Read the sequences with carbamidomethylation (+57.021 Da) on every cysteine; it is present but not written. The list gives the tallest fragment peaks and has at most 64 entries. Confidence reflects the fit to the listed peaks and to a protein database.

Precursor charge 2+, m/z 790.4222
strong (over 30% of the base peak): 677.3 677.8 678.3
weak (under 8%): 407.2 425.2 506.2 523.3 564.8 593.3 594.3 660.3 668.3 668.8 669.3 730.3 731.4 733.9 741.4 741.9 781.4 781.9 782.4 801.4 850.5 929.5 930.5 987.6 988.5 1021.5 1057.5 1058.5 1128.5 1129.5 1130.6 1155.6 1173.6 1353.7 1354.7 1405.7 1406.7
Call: LLPQAQQAHSVTMR (near certain)
Modifications: none
Calculated monoisotopic mass: 1578.8300 Da
Explained intensity: 54%
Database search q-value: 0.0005
Neutral mass: 1578.830 Da
Residues the ladder does not order: P3-Q4, S10-V11, T12-M13
Fragment annotation: 407.2 -> y3, 523.3 -> b5, 593.3 -> y5, 594.3 -> y5+i, 668.3 -> y12-H2O²⁺, 677.3 -> y12²⁺, 730.3 -> y6, 731.4 -> y6+i, 733.9 -> y13²⁺, 781.4 -> precursor-H2O²⁺, 801.4 -> y7, 850.5 -> b8, 929.5 -> y8, 930.5 -> y8+i, 987.6 -> b9, 988.5 -> b9+i, 1128.5 -> y10, 1129.5 -> y10+i, 1155.6 -> b11-H2O, 1353.7 -> y12, 1354.7 -> y12+i, 1405.7 -> b13, 1406.7 -> b13+i

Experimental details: The sample was prepared from Acidithiobacillus caldus. Part of a biomining project studying planktonic and mineral-attached (biofilm) cells of acidophilic bacteria during chalcopyrite bioleaching, alone or in combinations and inoculation orders. This dataset holds proteomes of planktonic Acidithiobacillus caldus cells. Sample conditions: material: planktonic cells. Cleavage enzyme: trypsin. MS/MS acquired on LTQ Orbitrap Elite. MS2 resolution: low (0.5 m/z tolerance).